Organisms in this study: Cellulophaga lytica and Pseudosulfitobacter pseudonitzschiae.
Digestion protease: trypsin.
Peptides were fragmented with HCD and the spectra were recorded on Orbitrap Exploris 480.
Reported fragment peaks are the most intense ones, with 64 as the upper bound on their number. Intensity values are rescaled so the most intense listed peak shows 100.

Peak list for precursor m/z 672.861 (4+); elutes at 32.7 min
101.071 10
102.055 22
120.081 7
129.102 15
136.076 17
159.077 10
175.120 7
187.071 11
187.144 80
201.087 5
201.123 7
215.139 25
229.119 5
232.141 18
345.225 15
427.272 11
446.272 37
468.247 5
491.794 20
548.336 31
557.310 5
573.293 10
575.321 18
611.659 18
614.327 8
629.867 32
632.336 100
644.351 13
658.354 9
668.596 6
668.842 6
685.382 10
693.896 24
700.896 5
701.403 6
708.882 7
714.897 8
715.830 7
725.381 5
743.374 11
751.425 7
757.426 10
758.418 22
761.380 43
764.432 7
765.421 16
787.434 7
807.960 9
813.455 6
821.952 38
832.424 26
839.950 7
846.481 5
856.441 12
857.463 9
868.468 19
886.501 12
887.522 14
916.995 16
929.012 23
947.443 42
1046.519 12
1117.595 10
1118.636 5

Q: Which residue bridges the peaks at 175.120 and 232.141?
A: Observed difference: 57.021. Matching residue: glycine (G). Residue mass: 57.021.

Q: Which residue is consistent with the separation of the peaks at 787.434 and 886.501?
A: The observed gap, 99.067, agrees with the residue mass of valine (V), 99.068.

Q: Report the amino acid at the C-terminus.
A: Arginine, i.e. R.

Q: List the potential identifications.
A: TISANKATVSKEWLLVDAEGETLGR - 99%

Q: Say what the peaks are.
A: Imm-E = 102.055, internal SA = 159.077, y1 = 175.120, internal DA = 187.071, a2 = 187.144, internal AE = 201.087, internal IS = 201.123, b2 = 215.139, y2 = 232.141, y3 = 345.225, y4 = 446.272, y5-H2O = 557.310, y5 = 575.321, y6-H2O = 614.327, y6 = 632.336, b13^2+ = 708.882, y7-H2O = 743.374, y7 = 761.380, b14^2+ = 765.421, b8 = 787.434, b15-NH3^2+ = 813.455, y8 = 832.424, b9 = 886.501, b17^2+ = 929.012, y9 = 947.443, y10 = 1046.519